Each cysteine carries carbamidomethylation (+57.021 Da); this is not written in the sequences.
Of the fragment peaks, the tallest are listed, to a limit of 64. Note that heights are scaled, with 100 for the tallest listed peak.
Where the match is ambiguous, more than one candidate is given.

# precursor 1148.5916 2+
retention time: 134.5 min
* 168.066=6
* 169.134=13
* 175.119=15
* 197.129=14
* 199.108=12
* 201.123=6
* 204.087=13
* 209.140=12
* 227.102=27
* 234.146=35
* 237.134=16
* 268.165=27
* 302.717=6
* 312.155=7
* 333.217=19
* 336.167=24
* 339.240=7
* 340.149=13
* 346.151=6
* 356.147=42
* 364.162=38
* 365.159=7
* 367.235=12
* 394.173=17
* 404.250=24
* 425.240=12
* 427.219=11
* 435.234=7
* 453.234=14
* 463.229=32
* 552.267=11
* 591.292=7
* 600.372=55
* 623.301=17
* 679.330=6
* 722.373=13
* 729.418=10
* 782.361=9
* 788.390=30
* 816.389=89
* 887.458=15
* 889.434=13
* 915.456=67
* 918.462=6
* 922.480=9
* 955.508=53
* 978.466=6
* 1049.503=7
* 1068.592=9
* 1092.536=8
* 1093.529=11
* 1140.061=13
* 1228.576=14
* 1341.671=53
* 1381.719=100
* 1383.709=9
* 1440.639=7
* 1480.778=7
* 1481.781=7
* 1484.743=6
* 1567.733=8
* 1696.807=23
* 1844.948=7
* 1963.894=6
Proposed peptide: [Gln->pyro-Glu]-QEVLPEHVPSEIPEEPVAVSK
ID confidence: 99%
Close rivals: none in contention
Modified residues: cyclisation to pyroglutamate on the N-terminus; Formula: C103H162N24O35; Calculated mass: 2295.1634 Da; Precursor mass error: +2.3 ppm; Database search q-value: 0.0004; Taxon: Caenorhabditis elegans
What each peak is:
* 169.134 = int VP-CO
* 197.129 = int VP
* 199.108 = int PE-CO
* 209.140 = int HV-CO
* 227.102 = int PE
* 234.146 = y(2)
* 237.134 = int HV
* 268.165 = int PVA
* 312.155 = a(3)
* 333.217 = y(3)
* 340.149 = b(3)
* 346.151 = int PEH-H2O
* 356.147 = int PEE
* 364.162 = int PEH
* 367.235 = int PVAV
* 404.250 = y(4)
* 425.240 = a(4)
* 427.219 = int PSEI
* 453.234 = b(4)
* 463.229 = int PEHV
* 552.267 = int PEEPV
* 600.372 = y(6)
* 623.301 = int PEEPVA
* 679.330 = b(6)
* 729.418 = y(7)
* 788.390 = a(7)
* 816.389 = b(7)
* 887.458 = a(8)
* 915.456 = b(8)
* 922.480 = y(17)^2
* 955.508 = y(9)
* 1068.592 = y(10)
* 1228.576 = b(11)
* 1341.671 = b(12)
* 1381.719 = y(13)
* 1480.778 = y(14)
* 1481.781 = y(14) iso1
* 1696.807 = b(15)

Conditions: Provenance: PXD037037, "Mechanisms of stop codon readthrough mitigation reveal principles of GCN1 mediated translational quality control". Organisms in this study: Caenorhabditis elegans and Homo sapiens. enzyme=trypsin. Recorded with HCD fragmentation (instrument: Q Exactive HF).